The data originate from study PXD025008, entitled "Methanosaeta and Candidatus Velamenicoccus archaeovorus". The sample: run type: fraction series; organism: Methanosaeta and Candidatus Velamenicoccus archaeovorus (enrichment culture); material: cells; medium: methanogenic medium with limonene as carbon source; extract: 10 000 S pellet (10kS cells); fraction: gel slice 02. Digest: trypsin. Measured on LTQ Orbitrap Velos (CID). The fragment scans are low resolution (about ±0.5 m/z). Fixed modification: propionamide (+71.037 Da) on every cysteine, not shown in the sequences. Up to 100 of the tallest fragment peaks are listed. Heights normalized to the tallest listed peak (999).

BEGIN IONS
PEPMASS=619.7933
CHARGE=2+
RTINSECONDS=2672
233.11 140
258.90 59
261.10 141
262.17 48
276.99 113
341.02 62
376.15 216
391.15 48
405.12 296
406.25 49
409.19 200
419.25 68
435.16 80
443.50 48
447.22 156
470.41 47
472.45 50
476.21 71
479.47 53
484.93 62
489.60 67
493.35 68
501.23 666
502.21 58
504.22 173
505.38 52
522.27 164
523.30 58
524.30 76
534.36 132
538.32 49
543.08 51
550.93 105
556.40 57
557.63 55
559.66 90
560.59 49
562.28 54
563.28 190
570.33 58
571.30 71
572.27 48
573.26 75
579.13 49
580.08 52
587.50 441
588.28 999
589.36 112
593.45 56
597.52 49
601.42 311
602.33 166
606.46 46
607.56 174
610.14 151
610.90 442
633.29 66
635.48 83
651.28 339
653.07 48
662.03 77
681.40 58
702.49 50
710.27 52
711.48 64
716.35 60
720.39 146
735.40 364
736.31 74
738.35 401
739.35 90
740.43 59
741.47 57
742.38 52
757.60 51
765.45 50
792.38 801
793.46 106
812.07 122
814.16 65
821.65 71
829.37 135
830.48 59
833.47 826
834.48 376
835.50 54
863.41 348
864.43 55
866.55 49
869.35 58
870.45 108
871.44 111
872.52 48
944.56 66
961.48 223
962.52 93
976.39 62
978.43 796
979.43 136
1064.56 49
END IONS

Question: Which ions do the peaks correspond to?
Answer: y5 = 501.23, y6 = 588.28, y7 = 735.40, y8 = 792.38, y9 = 863.41, y10 = 978.43, y11++ = 563.28, b2 = 261.10, b3 = 376.15, b4 = 447.22, b5 = 504.22, b6 = 651.28, b7 = 738.35, b11 = 1064.56, y6-H2O = 570.33, y10-NH3 = 961.48, b6-H2O = 633.29, b7-H2O = 720.39, a2 = 233.11, a4 = 419.25, a5 = 476.21, p-H2O++ = 610.90, y5 13C = 502.21, b5 13C = 505.38, y6 13C = 589.36, y7 13C = 736.31, b7 13C = 739.35, y8 13C = 793.46, y10-NH3 13C = 962.52, y10 13C = 979.43

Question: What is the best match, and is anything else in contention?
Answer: IFDAGFSPGGDR (prob. 99%)

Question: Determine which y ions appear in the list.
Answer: y5, y6, y7, y8, y9, y10 and y11.

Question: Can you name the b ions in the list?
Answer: b2, b3, b4, b5, b6, b7 and b11.

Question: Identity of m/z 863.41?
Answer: Assignment for m/z 863.41: y9, i.e. the last 9 residues (AGFSPGGDR), charge 1+.